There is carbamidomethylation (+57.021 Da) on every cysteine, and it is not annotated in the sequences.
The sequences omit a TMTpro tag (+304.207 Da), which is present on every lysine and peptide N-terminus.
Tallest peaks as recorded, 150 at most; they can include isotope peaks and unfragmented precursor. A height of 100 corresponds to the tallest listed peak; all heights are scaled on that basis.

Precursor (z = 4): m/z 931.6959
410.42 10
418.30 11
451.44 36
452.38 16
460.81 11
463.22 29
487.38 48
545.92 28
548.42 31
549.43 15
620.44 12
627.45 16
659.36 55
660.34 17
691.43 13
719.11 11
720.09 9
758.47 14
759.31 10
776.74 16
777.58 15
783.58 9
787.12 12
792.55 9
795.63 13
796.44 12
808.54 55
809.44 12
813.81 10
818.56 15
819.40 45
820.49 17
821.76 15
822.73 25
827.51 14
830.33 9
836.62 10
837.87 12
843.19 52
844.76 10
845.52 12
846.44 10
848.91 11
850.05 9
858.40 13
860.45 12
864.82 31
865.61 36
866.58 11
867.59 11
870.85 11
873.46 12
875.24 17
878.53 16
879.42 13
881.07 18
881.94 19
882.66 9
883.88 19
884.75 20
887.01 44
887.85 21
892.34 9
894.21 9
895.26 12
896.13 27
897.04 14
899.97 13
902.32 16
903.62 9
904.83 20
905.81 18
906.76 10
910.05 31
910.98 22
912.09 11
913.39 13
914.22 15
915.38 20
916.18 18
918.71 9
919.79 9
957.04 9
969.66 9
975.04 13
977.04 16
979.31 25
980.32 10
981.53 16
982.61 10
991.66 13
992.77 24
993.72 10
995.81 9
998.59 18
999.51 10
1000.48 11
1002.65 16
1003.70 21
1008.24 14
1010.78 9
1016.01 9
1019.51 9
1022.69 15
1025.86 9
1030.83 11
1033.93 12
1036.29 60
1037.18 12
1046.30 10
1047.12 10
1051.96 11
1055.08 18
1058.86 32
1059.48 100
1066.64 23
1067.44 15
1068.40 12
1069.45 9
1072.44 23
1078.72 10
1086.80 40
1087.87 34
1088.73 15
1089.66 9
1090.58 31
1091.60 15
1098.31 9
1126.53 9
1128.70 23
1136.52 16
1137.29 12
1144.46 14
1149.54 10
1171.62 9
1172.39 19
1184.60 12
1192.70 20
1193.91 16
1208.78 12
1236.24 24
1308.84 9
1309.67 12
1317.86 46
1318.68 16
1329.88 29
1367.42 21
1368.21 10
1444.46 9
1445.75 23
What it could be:
#1 AMLAGATAVYSQFITQLTDENQSCCPVCQR, probability 99%
Modified residues: only the fixed ones; Formula: C150[13C]7H252N42[15N]2O52S4; Calculated mass: 3722.7486 Da; Precursor error: +1.6 ppm; Explained intensity: 23%; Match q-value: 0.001; Protein's organism: Homo sapiens; Neutral mass: 3722.754 Da
Fragment assignments: y3 = 463.22 | y5 = 659.36 | y6 = 819.40 | y7 = 979.31 | y16++ = 998.59 | y17++ = 1055.08 | y18++ = 1128.70 | y19++ = 1192.70 | y20++ = 1236.24 | y21++ = 1317.86 | b3 = 620.44 | b4 = 691.43 | b9 = 1090.58 | b13++ = 808.54 | b17++ = 1036.29 | b18++ = 1086.80 | b20++ = 1208.78 | b22++ = 1329.88 | y5 isotope = 660.34 | y6 isotope = 820.49 | y7 isotope = 980.32 | b9 isotope = 1091.60

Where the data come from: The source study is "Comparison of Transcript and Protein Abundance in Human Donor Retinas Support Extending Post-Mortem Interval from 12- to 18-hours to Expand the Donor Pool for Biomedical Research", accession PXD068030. Sample organism: Homo sapiens. Sample conditions: material: retina (macular punch inferior to fovea); mixed in multiplex: post-mortem interval 12 h and 18 h, 7 donors; fraction: high pH fraction 40% acetonitrile. The digest was prepared with trypsin. Mass spectrometer: Orbitrap Eclipse. Fragmentation method: CID. Expect fragment mass errors of up to 0.5 m/z.